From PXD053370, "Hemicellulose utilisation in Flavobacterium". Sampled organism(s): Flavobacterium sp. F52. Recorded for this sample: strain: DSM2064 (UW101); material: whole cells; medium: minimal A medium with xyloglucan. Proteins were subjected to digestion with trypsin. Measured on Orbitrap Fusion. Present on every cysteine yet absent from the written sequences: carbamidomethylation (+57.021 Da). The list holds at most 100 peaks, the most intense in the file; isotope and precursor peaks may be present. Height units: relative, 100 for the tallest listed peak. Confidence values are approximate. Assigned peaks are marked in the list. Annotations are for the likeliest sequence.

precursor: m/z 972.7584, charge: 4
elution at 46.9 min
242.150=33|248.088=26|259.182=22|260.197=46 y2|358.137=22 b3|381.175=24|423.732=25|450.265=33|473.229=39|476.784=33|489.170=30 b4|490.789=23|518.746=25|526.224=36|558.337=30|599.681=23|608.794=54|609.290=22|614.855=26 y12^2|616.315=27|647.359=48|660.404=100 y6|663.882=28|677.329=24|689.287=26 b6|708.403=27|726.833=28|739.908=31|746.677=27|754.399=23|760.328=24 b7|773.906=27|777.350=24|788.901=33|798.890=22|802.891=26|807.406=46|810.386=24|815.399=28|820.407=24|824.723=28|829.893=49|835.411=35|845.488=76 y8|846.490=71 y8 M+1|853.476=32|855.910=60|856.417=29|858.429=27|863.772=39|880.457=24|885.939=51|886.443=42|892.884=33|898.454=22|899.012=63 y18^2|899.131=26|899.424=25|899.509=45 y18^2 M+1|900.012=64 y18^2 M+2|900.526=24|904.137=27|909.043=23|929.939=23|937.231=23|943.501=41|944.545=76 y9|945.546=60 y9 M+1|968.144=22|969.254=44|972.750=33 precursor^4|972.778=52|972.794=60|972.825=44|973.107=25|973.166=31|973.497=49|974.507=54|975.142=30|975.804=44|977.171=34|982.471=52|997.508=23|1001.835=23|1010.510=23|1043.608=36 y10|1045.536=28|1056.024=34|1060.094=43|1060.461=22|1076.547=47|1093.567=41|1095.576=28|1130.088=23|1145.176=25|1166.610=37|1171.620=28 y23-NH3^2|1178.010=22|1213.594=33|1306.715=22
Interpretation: NENMVTALADGVSNLQISSFPGTVTLNAVVGQPFGVLK (0.90)
Modified residues: none
Calculated monoisotopic mass: 3887.0139 Da
Precursor error: -2.4 ppm
Explained intensity: 24%
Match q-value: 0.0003
Precursor neutral mass: 3887.004 Da
Residues whose order the peaks leave open: N1-N3, V5-T6, L8-F20, P21-L26, N27-A28, G31-Q32, P33-V36, L37-K38